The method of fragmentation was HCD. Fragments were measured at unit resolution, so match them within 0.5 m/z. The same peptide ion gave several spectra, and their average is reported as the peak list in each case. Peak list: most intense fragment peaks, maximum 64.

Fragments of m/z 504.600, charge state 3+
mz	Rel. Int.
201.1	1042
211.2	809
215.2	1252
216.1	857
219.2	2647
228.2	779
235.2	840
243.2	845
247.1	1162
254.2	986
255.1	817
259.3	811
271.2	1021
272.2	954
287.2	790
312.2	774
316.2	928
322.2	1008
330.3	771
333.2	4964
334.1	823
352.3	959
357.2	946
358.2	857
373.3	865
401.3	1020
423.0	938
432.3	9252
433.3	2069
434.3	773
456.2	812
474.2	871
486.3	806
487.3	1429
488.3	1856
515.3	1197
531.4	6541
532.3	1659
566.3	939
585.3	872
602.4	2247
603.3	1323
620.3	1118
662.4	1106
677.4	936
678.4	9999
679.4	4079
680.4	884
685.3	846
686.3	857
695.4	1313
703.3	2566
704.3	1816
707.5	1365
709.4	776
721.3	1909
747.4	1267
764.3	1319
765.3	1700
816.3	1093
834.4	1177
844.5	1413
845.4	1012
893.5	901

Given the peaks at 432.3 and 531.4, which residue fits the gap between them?
The two peaks differ by 99.1; this matches valine (V), residue mass 99.1.

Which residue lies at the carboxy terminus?
Arginine, R.

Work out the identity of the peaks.
243.2 (a3), 271.2 (b3), 333.2 (y3), 432.3 (y4), 433.3 (y4 isotope), 487.3 (b5-H2O), 531.4 (y5), 532.3 (y5 isotope), 620.3 (b6), 678.4 (y6), 679.4 (y6 isotope), 703.3 (b7-H2O), 721.3 (b7), 834.4 (b8)

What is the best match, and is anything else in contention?
QAAFSDTIFVVGTR
How sure: firm, 99%

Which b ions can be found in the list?
b3, b6, b7 and b8.